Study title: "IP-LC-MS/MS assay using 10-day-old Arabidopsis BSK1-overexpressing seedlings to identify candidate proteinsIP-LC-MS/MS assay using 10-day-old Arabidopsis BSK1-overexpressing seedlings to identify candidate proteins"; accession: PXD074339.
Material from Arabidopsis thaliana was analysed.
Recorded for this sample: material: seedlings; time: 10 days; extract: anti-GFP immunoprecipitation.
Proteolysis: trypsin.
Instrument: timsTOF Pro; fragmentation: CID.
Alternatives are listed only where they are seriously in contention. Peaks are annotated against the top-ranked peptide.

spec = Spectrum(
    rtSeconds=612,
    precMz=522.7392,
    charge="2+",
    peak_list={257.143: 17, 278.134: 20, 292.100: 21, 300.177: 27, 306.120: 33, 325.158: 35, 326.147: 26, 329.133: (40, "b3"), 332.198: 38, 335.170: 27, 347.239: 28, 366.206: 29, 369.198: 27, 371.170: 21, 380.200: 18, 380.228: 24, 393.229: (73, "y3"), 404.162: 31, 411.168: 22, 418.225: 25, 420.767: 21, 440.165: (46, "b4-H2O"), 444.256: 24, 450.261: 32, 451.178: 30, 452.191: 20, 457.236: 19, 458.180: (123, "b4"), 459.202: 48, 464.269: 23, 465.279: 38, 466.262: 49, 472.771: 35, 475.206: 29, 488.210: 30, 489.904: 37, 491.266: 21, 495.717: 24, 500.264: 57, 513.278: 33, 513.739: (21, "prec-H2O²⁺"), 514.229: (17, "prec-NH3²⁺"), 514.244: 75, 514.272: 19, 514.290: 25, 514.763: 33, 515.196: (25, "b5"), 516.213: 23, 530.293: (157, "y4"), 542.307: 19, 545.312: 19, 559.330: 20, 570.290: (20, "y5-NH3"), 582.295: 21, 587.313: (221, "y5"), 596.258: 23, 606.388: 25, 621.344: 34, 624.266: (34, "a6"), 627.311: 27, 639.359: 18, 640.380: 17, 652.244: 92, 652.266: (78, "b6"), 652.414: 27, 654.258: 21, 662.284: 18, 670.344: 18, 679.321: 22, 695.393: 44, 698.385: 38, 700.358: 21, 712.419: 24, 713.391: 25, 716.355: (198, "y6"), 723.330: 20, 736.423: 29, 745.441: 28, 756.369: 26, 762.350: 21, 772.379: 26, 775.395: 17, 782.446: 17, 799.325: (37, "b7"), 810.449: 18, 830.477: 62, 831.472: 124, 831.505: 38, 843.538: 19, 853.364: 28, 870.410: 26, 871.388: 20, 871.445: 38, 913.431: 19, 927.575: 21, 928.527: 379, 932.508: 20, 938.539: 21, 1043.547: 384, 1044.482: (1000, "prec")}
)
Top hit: C(pyrocam)GKEGHFAR
Match probability: 0.70
Next best: anything else (0.30)
Neutral mass: 1043.464 Da